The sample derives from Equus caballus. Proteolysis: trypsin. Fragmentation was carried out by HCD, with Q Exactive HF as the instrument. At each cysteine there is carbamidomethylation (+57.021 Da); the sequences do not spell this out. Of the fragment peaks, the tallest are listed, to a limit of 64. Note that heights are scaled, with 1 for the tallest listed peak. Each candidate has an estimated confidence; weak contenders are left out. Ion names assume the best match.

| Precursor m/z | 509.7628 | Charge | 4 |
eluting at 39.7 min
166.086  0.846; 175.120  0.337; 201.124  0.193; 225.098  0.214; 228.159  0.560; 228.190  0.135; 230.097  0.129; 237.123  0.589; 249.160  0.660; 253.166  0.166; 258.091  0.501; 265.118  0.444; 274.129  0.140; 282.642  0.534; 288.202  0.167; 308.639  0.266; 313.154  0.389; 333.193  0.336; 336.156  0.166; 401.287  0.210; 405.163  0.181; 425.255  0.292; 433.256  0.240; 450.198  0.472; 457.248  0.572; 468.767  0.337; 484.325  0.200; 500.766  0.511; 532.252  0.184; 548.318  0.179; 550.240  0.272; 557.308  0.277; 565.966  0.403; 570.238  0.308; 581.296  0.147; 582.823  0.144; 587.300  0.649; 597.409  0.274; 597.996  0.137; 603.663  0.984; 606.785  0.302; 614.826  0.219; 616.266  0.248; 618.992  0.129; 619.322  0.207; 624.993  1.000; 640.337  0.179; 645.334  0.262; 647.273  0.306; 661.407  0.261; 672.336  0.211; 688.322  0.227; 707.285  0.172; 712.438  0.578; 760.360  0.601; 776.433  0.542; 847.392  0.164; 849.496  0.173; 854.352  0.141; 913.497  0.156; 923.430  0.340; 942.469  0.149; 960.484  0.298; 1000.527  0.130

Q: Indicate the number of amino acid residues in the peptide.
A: Its length is 16 residues.

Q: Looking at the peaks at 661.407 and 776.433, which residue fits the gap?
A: The two peaks differ by 115.026; this matches aspartate (D), residue mass 115.027.

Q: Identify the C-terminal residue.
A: R = arginine.

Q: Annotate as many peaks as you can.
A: {"y1": 175.120, "a2": 249.160, "y2": 288.202, "y3": 401.287, "b3": 433.256, "y7++": 457.248, "y8-CH4SO++": 468.767, "y4-CH4SO": 484.325, "y8++": 500.766, "internal-RPYD": 532.252, "y4": 548.318, "y9++": 557.308, "y10-CH4SO++": 582.823, "y14+++": 587.300, "y5-CH4SO": 597.409, "y10++": 614.826, "y15+++": 624.993, "y11-CH4SO++": 640.337, "y5": 661.407, "y11++": 672.336, "b11++": 688.322, "y6-CH4SO": 712.438, "y6": 776.433, "y7-CH4SO": 849.496, "y7": 913.497, "b7": 923.430, "y8": 1000.527}

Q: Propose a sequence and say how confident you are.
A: YLRPYDDISHDLM[Oxidation]LLR 99%

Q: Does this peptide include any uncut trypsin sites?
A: The peptide contains none.

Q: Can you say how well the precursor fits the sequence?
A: The calculated m/z equals 509.7622; accordingly, the error equals +1.2 ppm.